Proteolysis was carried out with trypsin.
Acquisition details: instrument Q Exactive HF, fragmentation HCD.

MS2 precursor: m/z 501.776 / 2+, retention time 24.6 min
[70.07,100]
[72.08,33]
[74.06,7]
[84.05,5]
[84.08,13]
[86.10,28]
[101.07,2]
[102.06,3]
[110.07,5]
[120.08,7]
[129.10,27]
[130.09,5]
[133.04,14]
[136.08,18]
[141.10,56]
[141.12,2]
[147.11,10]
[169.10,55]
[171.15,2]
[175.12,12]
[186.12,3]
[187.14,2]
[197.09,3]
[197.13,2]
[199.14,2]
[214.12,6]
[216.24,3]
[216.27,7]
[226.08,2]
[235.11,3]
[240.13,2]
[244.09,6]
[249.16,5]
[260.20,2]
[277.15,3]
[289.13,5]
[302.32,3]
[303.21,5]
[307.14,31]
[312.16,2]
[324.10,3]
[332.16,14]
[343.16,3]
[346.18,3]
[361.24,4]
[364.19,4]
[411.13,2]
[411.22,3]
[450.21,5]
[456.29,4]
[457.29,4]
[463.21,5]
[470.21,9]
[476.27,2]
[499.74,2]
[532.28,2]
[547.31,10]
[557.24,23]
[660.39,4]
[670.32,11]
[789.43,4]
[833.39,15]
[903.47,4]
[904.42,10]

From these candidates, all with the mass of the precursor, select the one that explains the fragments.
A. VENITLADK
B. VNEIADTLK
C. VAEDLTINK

Answer: B
For the b and y ions, the match counts are 5 for A, 10 for B and 2 for C.

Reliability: 99%
Peaks accounted for: 147.11 [y1 +K], 260.20 [y2 +L], 361.24 [y3 +T], 476.27 [y4 +D], 547.31 [y5 +A], 660.39 [y6 +I], 789.43 [y7 +E], 903.47 [y8 +N], 214.12 [b2 +VN], 343.16 [b3 +E], 129.10 [y1-H2O], 130.09 [y1-NH3], 197.09 [b2-NH3], 186.12 [a2], 72.08 [imm. V], 74.06 [imm. T], 84.05 [imm. E-H2O], 84.08 [imm. K-NH3], 86.10 [imm. L/I], 102.06 [imm. E]